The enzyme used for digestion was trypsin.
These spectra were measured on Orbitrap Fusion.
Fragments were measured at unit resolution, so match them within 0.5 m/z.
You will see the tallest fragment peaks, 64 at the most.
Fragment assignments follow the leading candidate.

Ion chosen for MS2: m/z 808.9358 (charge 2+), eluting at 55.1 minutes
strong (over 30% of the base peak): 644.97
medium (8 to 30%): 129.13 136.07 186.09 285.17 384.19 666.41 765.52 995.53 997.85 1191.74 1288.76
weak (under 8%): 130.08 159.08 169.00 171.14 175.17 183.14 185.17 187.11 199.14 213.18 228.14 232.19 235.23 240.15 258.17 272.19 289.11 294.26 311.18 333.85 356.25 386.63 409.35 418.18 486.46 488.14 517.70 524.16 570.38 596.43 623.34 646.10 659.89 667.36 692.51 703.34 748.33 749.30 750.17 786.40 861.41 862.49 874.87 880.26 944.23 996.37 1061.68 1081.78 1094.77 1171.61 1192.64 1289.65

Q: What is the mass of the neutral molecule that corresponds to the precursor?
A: Evaluating 2 × (m/z − 1.00728) gives 1615.857 Da.

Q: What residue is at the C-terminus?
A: Arginine [R].

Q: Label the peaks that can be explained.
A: 175.17 is y1 | 272.19 is y2 | 666.41 is y6 | 765.52 is y7 | 995.53 is y9 | 1094.77 is y10 | 1191.74 is y11 | 596.43 is y11 2+ | 1288.76 is y12 | 644.97 is y12 2+ | 171.14 is b2 | 258.17 is b3 | 356.25 is y3-NH3 | 240.15 is b3-H2O | 311.18 is b4-H2O | 667.36 is y6 M+1 | 996.37 is y9 M+1 | 1192.64 is y11 M+1 | 1289.65 is y12 M+1

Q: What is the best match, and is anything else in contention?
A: IGSAPPVDDVPPVTPR, very strong

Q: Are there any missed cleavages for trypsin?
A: None.